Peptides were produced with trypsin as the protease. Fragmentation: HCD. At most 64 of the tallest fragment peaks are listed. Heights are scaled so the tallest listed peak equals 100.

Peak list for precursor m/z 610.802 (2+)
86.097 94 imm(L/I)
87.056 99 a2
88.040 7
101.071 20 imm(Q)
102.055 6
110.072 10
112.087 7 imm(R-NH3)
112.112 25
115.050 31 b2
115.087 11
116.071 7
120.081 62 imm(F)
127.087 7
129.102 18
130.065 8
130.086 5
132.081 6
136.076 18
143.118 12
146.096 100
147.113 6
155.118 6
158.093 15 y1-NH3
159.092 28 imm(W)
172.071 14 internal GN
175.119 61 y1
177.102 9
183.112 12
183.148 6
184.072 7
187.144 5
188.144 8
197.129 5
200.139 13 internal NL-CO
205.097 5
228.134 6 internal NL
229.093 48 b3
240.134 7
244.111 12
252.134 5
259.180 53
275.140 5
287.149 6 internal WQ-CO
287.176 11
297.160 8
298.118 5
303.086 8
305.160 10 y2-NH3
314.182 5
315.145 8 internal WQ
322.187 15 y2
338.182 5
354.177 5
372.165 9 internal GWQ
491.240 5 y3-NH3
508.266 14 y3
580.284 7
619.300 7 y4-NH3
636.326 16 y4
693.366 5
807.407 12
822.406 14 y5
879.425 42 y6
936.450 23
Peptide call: GGNLGWQWFR [99%]
Elemental formula: C58H77N17O13 | Calculated mass: 1219.5887 Da | Backbone bonds with an ion: 8 of 9 | Observed mass: 1219.589 Da | Order not fixed by the main ion series: none